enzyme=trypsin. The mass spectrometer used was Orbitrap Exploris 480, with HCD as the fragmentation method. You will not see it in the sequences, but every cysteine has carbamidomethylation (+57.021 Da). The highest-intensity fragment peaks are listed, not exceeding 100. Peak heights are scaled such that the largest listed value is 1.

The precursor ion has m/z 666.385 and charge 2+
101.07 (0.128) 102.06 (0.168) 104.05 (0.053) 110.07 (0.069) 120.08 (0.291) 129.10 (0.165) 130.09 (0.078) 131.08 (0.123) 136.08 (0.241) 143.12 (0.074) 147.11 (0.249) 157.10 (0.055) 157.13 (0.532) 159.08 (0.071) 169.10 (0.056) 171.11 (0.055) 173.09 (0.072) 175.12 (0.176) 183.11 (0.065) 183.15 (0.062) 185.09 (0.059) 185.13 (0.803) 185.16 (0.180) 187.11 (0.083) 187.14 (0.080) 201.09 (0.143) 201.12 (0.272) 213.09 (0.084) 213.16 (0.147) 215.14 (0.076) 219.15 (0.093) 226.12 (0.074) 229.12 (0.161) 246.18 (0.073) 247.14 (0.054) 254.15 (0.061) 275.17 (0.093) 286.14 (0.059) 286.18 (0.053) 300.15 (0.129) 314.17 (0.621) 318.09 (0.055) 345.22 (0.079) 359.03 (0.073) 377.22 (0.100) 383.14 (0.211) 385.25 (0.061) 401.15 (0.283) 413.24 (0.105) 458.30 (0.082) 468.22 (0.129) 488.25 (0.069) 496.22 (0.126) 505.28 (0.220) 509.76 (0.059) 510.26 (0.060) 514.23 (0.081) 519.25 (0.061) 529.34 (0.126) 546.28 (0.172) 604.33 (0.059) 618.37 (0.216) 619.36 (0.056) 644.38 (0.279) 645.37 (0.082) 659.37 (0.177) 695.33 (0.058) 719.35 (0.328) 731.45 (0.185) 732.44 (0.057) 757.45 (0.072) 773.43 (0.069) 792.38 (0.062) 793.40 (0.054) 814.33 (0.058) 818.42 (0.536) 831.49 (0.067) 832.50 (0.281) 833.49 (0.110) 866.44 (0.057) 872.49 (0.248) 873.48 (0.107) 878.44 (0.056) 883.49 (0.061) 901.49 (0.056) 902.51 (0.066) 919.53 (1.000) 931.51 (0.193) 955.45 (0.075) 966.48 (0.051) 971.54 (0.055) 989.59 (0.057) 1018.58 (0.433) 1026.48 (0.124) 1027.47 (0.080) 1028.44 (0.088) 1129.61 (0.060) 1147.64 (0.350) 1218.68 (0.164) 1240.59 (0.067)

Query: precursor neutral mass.
From (m/z − 1.00728) × 2 we get 1330.755 Da.

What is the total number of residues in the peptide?
Residues: 12.

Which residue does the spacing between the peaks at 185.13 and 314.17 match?
Between the peaks lies a gap of 129.04, matching glutamate (E), for which the residue mass is 129.04.

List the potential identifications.
LAEVSTLLQMVK
Estimated confidence: 99%
Runners-up: none close

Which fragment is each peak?
101.07 (immonium Q), 102.06 (immonium E), 104.05 (immonium M), 129.10 (y1-H2O), 130.09 (y1-NH3), 147.11 (y1), 157.13 (a2), 185.13 (b2), 246.18 (y2), 286.18 (a3), 300.15 (internal AEV), 314.17 (b3), 377.22 (y3), 385.25 (a4), 413.24 (b4), 488.25 (y4-NH3), 505.28 (y4), 618.37 (y5), 731.45 (y6), 832.50 (y7), 902.51 (y8-NH3), 919.53 (y8), 1018.58 (y9), 1129.61 (y10-H2O), 1147.64 (y10), 1218.68 (y11)
Probably mixed in: IVPHDETYAVDLDALLGR, 3+, precursor 666.35. Ions: 175.12 (y1), 213.16 (b2), 345.22 (y3), 644.38 (y6), 792.38 (b7), 955.45 (b8), 1026.48 (b9), 1240.59 (b11)